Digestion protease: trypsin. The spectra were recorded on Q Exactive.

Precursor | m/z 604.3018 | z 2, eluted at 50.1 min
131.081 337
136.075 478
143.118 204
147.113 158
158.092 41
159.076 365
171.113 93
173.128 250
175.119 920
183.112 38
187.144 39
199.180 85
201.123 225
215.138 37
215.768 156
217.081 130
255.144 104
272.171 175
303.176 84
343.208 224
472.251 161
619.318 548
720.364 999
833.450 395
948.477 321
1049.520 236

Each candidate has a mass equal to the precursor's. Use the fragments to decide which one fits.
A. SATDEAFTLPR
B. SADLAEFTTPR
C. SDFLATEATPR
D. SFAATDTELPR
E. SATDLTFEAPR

E; SATDLTFEAPR. Matching the b and y ions to the spectrum gives 6 for A, 4 for B, 2 for C, 2 for D and 10 for E.

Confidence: 99%
Peak identities: 131.081 (a2) | 158.092 (y1-17) | 159.076 (b2) | 175.119 (y1) | 187.144 (int. LT-28) | 215.138 (int. LT) | 217.081 (int. TD) | 255.144 (y2-17) | 272.171 (y2) | 343.208 (y3) | 472.251 (y4) | 619.318 (y5) | 720.364 (y6) | 833.450 (y7) | 948.477 (y8) | 1049.520 (y9)